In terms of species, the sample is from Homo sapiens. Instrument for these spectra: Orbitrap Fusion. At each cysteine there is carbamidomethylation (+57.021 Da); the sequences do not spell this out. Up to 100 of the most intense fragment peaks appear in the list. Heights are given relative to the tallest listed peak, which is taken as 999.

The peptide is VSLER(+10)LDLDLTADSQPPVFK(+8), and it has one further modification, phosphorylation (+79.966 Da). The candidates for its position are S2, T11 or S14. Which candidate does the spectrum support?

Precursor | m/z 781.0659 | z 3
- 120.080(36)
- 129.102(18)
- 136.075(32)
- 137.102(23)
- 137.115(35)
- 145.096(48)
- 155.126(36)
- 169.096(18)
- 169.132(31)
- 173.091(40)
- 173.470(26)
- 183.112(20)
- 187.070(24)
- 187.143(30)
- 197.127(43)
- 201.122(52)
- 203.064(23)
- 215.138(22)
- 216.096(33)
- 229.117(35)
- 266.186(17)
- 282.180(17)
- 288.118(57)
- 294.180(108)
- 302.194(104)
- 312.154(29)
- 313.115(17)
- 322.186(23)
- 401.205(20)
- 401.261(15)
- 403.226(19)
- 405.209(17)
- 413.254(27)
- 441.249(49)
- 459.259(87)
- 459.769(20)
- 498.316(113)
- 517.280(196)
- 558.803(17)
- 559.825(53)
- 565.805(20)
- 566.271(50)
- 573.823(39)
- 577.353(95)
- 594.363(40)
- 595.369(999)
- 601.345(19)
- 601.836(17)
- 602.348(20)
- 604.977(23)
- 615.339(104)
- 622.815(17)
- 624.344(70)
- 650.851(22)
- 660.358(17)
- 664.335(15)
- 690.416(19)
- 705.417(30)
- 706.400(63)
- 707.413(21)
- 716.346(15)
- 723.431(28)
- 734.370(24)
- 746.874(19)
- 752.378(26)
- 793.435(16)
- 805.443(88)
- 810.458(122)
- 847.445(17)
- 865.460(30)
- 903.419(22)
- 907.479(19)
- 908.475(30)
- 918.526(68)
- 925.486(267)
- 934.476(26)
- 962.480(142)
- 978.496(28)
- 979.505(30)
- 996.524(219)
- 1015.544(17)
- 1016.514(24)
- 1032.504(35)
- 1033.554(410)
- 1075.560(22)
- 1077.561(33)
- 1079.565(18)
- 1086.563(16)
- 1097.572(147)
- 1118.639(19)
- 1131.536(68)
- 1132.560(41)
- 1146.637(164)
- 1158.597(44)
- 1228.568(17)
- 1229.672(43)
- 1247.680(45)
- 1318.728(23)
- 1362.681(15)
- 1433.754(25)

b9²⁺ at 566.271, y10 at 1097.572 and b9 at 1131.536 can be explained by S2 but not by T11. It is S2, and not S14, that fits y8 at 925.486, y9 at 996.524 and y10 at 1097.572. S2 bears the modification, and the peptide is VS(ph)LER(+10)LDLDLTADSQPPVFK(+8).

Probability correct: 99%
Fragment ions:
155.126	y1
302.194	y2
401.261	y3
498.316	y4
595.369	y5
723.431	y6
810.458	y7
925.486	y8
996.524	y9
1097.572	y10
903.419	b7
1016.514	b8
1131.536	b9
566.271	b9²⁺
622.815	b10²⁺
137.115	y1-H2O
706.400	y6-NH3
793.435	y7-NH3
907.479	y8-H2O
908.475	y8-NH3
978.496	y9-H2O
979.505	y9-NH3
1079.565	y10-H2O
169.096	b2-H3PO4
282.180	b3-H3PO4
690.416	b6-H3PO4
805.443	b7-H3PO4
403.226	b7-H3PO4²⁺
918.526	b8-H3PO4
459.769	b8-H3PO4²⁺
1033.554	b9-H3PO4
517.280	b9-H3PO4²⁺
1146.637	b10-H3PO4
573.823	b10-H3PO4²⁺
1247.680	b11-H3PO4
624.344	b11-H3PO4²⁺
664.335	b11-H2O²⁺
1318.728	b12-H3PO4
1433.754	b13-H3PO4
145.096	TA-CO internal
169.132	PV-CO internal
173.091	TA internal
187.070	AD internal
187.143	LT-CO internal
197.127	PV internal
201.122	LD-CO internal
203.064	DS internal
215.138	LT internal
216.096	SQ internal
229.117	LD internal
288.118	TAD internal
294.180	PPV internal
401.205	DLTA internal
441.249	PPVF internal
120.080	imm(F)
707.413	y6-NH3 isotope